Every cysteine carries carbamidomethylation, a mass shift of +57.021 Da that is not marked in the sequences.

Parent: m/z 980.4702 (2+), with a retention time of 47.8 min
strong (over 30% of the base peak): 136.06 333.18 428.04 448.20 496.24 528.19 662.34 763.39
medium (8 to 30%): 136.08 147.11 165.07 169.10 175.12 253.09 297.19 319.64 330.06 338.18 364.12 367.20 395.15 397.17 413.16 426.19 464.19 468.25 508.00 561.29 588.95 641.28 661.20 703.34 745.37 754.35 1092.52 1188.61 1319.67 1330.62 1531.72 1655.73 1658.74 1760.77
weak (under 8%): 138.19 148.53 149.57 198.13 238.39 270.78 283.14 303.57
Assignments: 147.11 -> y1, 333.18 -> y3, 448.20 -> y4, 561.29 -> y5, 662.34 -> y6, 763.39 -> y7, 496.24 -> y9^2, 1319.67 -> y12, 413.16 -> b3, 528.19 -> b4, 641.28 -> b5, 754.35 -> b6, 745.37 -> y7-H2O, 395.15 -> b3-H2O, 464.19 -> b4-CH4SO, 253.09 -> int. HD
Plausible peptides:
1. M[Oxidation]QHDILNTEVTTIDGEK [0.99]
Modified residues: oxidation on M1
Chemical formula: C81H134N22O32S
Monoisotopic mass: 1958.9255 Da
Precursor error: +0.2 ppm
Explained intensity: 50%
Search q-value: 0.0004
Precursor neutral mass: 1958.926 Da

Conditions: Digest: trypsin.